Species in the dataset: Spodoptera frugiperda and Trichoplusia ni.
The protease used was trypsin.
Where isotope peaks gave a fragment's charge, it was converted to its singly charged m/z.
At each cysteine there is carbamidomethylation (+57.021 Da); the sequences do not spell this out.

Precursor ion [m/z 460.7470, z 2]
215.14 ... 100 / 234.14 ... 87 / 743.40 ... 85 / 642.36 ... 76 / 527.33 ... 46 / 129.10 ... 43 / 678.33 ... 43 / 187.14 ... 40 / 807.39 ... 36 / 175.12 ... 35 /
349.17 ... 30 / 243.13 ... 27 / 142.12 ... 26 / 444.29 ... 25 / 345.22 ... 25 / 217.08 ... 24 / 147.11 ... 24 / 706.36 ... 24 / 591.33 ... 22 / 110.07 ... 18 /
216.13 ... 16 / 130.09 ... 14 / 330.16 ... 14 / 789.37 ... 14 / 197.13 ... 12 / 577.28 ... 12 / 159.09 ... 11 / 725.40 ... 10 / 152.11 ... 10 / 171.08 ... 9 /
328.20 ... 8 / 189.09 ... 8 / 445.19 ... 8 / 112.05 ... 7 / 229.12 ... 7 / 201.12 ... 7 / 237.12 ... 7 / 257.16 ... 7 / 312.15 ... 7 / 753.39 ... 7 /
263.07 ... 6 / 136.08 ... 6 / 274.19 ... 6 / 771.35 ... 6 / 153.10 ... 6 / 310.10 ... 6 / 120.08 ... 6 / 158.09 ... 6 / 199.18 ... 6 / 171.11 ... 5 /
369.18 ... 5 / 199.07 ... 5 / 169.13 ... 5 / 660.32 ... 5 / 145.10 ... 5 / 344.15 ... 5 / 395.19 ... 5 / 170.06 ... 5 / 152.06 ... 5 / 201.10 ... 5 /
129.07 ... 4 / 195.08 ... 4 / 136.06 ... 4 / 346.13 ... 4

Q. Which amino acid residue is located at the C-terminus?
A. It is arginine (R).

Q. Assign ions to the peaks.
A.
175.12	y1 +R
274.19	y2 +V
345.22	y3 +A
444.29	y4 +V
591.33	y5 +M(+15.99)
706.36	y6 +D
215.14	b2 +IT
330.16	b3 +D
158.09	y1-NH3
257.16	y2-NH3
328.20	y3-NH3
527.33	y5-CH4SO
642.36	y6-CH4SO
743.40	y7-CH4SO
197.13	b2-H2O
312.15	b3-H2O
187.14	a2

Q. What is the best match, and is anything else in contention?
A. ITDM(+15.99)VAVR
Confidence in the match: 0.99
Close rivals: none

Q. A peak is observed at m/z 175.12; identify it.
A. Peak m/z 175.12 -> y1: the last residue (R), charge 1+.

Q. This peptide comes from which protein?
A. Protein purity of essence isoform X1 (LOC118262946, A0A9R0DUV4, Spodoptera frugiperda), residues 2285 to 2292; the same sequence is also encoded elsewhere (other genes: 2).

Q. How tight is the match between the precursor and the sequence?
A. That is an error of -0.3 ppm, since the calculated m/z is 460.7471.

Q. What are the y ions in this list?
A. y1, y2, y3, y4, y5 and y6.